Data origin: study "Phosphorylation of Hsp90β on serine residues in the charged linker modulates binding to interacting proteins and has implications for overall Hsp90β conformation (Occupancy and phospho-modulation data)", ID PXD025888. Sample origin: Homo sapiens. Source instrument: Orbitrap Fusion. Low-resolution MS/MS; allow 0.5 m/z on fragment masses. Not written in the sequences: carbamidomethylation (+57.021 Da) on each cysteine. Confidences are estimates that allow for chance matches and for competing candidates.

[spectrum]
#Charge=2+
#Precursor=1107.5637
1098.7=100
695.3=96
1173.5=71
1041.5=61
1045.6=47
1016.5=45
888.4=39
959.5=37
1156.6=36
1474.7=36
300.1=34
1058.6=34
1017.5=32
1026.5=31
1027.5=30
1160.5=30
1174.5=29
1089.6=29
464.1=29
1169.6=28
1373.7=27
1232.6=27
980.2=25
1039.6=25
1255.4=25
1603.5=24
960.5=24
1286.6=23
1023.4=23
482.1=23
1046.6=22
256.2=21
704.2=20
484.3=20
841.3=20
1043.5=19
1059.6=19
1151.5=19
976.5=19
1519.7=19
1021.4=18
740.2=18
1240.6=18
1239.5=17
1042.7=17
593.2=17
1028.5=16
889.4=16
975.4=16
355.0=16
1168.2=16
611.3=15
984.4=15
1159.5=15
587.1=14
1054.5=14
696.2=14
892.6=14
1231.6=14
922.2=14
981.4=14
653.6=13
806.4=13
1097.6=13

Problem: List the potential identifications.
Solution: ESK(+8)EEETSIDVAGK(+8)PNEVTK(+8)
Posterior probability: 0.99
Could also be: none

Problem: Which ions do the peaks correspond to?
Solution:
256.2	y2
355.0	y3
484.3	y4
695.3	y6
888.4	y8
959.5	y9
1058.6	y10
1173.5	y11
1286.6	y12
1373.7	y13
1474.7	y14
482.1	b4
611.3	b5
740.2	b6
841.3	b7
1041.5	b9
1255.4	b11
1519.7	b14
980.2	b18²⁺
464.1	b4-H2O
593.2	b5-H2O
1023.4	b9-H2O
1156.6	b10 or y11-NH3
1098.7	p-H2O²⁺
696.2	y6 13C
889.4	y8 13C
960.5	y9 13C
1059.6	y10 13C
1174.5	y11 13C

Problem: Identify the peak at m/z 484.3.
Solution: The annotation at m/z 484.3 is y4, which stands for the last 4 residues (EVTK), charge 1+.

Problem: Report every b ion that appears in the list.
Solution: b4, b5, b6, b7, b9, b11, b14 and b18.

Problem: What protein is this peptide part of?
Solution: Monocarboxylate transporter 1 (SLC16A1, P53985), residues 460 to 479.